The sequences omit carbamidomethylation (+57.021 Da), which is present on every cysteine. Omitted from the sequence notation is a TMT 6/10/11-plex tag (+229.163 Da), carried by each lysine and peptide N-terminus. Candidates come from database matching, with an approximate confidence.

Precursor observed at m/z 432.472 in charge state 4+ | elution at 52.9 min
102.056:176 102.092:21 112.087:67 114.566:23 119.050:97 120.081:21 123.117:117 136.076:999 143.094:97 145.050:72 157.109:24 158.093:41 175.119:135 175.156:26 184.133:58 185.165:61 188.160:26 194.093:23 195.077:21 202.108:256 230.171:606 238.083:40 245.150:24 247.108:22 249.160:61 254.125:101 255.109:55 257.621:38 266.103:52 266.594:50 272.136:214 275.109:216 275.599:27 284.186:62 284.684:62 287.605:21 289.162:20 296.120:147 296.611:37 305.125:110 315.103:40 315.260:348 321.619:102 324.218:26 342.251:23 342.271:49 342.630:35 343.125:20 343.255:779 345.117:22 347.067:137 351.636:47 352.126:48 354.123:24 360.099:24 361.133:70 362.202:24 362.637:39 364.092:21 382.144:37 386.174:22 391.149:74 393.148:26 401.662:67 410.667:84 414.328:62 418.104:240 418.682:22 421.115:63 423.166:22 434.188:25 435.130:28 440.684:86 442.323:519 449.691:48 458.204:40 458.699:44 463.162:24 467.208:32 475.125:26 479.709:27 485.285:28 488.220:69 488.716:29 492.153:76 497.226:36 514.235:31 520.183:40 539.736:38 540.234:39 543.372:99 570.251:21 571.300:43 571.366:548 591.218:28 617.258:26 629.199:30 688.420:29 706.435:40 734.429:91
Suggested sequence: IVEYLVGDGPQNR plus a calcium ion in place of two protons (+37.947 Da), site not determined
Certainty: 90%
From protein: Endoplasmic reticulum junction formation protein lunapark (Lnpk, Q7TQ95); Taxon: Mus musculus; Precursor neutral mass: 1725.859 Da
Peak assignments: 175.119 y(1) +R | 289.162 y(2) +N | 571.300 y(5) +GPQ | 362.637 y(6)++ +D[Cation:Ca] | 391.149 y(7)++ +G | 440.684 y(8)++ +V | 497.226 y(9)++ +L | 343.255 b(1) +I | 442.323 b(2) +V | 571.366 b(3) +E | 734.429 b(4) +Y | 157.109 y(1)-H2O | 158.093 y(1)-NH3 | 272.136 y(2)-NH3 | 354.123 y(6)-NH3++ | 382.144 y(7)-H2O++ | 488.220 y(9)-H2O++ | 488.716 y(9)-NH3++ | 315.260 a(1) | 414.328 a(2) | 543.372 a(3) | 706.435 a(4) | 102.056 Imm-E | 112.087 Imm-R-NH3 | 136.076 Imm-Y | 230.171 whole tag

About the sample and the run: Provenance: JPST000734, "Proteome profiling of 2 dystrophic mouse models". Sample origin: Mus musculus. Sample conditions: strain: C57BL/6 background; material: tibialis anterior muscle; health: mixed: healthy and Duchenne muscular dystrophy models; time: 16 weeks of age; multiplexed genotypes: wild type, mdx, mdx52 (3 mice each); fraction: IEF fraction 38. Protein cleavage by trypsin. Acquired on Q Exactive with HCD.